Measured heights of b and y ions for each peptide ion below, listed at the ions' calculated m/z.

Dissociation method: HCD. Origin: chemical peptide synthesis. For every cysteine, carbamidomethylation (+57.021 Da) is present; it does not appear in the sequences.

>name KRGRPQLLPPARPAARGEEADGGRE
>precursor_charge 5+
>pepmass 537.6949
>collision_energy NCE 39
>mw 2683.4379
# mass/charge,Relative,Annotation
148.060,336,y1
249.667,133,b4 2+
279.512,32,b7 3+
298.193,86,b5 2+
304.162,59,y2
317.207,95,b8 3+
349.558,115,b9 3+
362.222,67,b6 2+
418.204,999,y4
418.764,165,b7 2+
457.621,450,b12 3+
475.306,927,b8 2+
523.833,104,b9 2+
533.231,334,y5
546.936,119,y16 3+
573.760,77,y11 2+
579.287,725,y17 3+
604.269,352,y6
607.878,162,b11 2+
609.279,160,y12 2+
616.982,235,y18 3+
654.677,129,y19 3+
657.805,958,y13 2+
733.311,127,y7
919.375,47,y9
//

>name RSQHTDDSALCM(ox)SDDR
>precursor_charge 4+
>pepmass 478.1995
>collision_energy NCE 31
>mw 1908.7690
# mass/charge,Relative,Annotation
175.119,238,y1
255.133,24,b4 2+
290.146,533,y2
305.656,77,b5 2+
320.124,23,y5 2+
363.170,150,b6 2+
372.199,58,b3
400.139,114,y6 2+
405.173,188,y3
420.683,415,b7 2+
464.199,999,b8 2+
492.200,689,y8 2+
492.205,689,y4
499.718,999,b9 2+
509.258,152,b4
556.260,169,b10 2+
610.306,69,b5
639.240,407,y5
799.271,182,y6
840.359,56,b7
927.391,41,b8
998.429,224,b9
1111.513,65,b10
//

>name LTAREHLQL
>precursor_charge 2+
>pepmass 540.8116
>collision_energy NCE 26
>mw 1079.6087
# mass/charge,Relative,Annotation
132.102,45,y1
215.139,43,b2
260.160,142,y2
354.693,80,b6 2+
373.245,75,y3
411.235,193,b7 2+
433.746,42,y7 2+
475.264,999,b8 2+
484.270,216,y8 2+
571.320,47,b5
708.379,299,b6
821.463,563,b7
866.484,70,y7
949.521,46,b8
//